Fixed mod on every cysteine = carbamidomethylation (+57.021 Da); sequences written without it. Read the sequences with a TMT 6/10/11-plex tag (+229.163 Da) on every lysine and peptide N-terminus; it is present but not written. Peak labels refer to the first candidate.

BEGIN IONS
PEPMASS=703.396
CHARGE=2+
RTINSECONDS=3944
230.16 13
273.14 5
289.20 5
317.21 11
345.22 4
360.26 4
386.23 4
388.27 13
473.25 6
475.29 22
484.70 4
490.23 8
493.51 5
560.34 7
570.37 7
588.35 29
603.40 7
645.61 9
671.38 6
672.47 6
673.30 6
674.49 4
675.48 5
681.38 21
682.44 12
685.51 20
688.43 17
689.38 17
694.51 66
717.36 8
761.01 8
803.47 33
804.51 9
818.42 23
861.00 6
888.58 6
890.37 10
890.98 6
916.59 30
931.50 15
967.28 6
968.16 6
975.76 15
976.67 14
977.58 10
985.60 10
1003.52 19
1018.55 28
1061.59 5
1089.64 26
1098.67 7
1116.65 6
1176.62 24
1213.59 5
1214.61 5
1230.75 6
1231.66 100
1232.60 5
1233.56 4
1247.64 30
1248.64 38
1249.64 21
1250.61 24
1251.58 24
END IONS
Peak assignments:
m/z 490.23: y_4
m/z 603.40: y_5
m/z 717.36: y_6
m/z 818.42: y_7
m/z 931.50: y_8
m/z 1018.55: y_9
m/z 1089.64: y_10
m/z 317.21: b_1
m/z 388.27: b_2
m/z 475.29: b_3
m/z 588.35: b_4
m/z 803.47: b_6
m/z 916.59: b_7
m/z 1003.52: b_8
m/z 1116.65: b_9
m/z 1231.66: b_10
m/z 273.14: y_2-NH3
m/z 386.23: y_3-NH3
m/z 473.25: y_4-NH3
m/z 570.37: b_4-H2O
m/z 671.38: b_5-H2O
m/z 985.60: b_8-H2O
m/z 1098.67: b_9-H2O
m/z 1213.59: b_10-H2O
m/z 289.20: a_1
m/z 360.26: a_2
m/z 560.34: a_4
m/z 888.58: a_7
m/z 694.51: p-H2O++
m/z 804.51: b_6 isotope
m/z 1232.60: b_10 isotope
Plausible peptides:
1. SASITNLSLDR | 99%
Elemental formula: C56[13C]4H105N16[15N]O21
Theoretical neutral mass: 1404.7775 Da
Share of listed intensity explained: 57%
Backbone bonds with an ion: 10 of 10
Observed mass: 1404.777 Da
Residues whose order the peaks leave open: none

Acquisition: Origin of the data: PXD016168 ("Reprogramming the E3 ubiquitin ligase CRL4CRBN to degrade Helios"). The sample material stems from Homo sapiens. The protease here was trypsin. The instrument was Orbitrap Fusion Lumos, and the fragmentation method was CID. Fragments were measured at unit resolution, so match them within 0.5 m/z.